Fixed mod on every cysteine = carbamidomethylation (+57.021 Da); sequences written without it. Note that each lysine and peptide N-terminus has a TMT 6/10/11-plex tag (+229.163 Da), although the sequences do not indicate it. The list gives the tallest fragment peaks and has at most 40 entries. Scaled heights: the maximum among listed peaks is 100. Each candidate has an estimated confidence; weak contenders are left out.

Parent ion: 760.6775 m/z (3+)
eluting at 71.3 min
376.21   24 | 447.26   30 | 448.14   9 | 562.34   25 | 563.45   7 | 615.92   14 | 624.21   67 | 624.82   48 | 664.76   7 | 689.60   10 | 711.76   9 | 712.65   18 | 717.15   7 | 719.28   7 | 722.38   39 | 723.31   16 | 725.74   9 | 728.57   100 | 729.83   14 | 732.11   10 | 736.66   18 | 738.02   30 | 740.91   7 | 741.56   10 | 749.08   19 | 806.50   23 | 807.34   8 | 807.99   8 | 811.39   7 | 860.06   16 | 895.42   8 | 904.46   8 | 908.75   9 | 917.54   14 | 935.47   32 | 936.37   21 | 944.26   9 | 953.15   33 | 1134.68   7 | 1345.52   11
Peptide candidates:
1. ES(ph)SDSTNTTIEDEDAK (0.55)
2. ESS(ph)DSTNTTIEDEDAK (0.15)
3. ESSDS(ph)TNTTIEDEDAK (0.10)
4. ESSDST(ph)NTTIEDEDAK (0.05)
Organism: Mus musculus
Explained peaks for the leading candidate: 624.21: b10-H3PO4++; 953.15: b15++; 935.47: y6; 738.02: b11++; 447.26: y2; 562.34: y3; 376.21: y1; 806.50: y5; 936.37: y6 isotope; 860.06: b13++; 917.54: b14++; 1345.52: b10; 448.14: y2 isotope; 807.34: y5 isotope; 1134.68: b9-H3PO4; 717.15: b5-H3PO4; 563.45: y3 isotope

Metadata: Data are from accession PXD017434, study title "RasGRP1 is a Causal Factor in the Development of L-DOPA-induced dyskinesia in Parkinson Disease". Derived from Mus musculus. The sample: material: striatum; treatment: L-DOPA; extract: phosphopeptide enrichment (Fe-NTA). Peptides were produced with trypsin as the protease. Recorded with CID fragmentation (instrument: Orbitrap Fusion). Expect fragment mass errors of up to 0.5 m/z.